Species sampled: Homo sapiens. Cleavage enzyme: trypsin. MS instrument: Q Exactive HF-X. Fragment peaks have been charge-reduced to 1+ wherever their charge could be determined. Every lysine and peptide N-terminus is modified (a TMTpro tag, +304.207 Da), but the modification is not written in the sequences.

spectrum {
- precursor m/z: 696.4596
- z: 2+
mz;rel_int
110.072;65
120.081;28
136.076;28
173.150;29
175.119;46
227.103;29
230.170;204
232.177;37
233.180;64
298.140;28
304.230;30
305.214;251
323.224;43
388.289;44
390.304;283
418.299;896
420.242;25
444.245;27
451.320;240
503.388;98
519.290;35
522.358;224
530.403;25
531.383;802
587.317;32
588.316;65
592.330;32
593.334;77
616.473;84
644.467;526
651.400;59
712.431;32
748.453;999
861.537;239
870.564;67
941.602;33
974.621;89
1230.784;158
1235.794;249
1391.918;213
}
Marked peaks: 451.320 is y1, 522.358 is y2, 651.400 is y3, 748.453 is y4, 861.537 is y5, 974.621 is y6, 418.299 is b1, 531.383 is b2, 644.467 is b3, 870.564 is b5, 941.602 is b6, 390.304 is a1, 503.388 is a2, 616.473 is a3, 1391.918 is precursor, 227.103 is internal PE, 298.140 is internal PEA, 305.214 is whole tag
Likeliest peptide: LILPEAK 99%
Theoretical neutral mass: 1390.9045 Da
Precursor error: +0.1 ppm
Share of listed intensity explained: 79%
Bond coverage: 6 of 6
Protein's organism: Homo sapiens
Precursor neutral mass: 1390.905 Da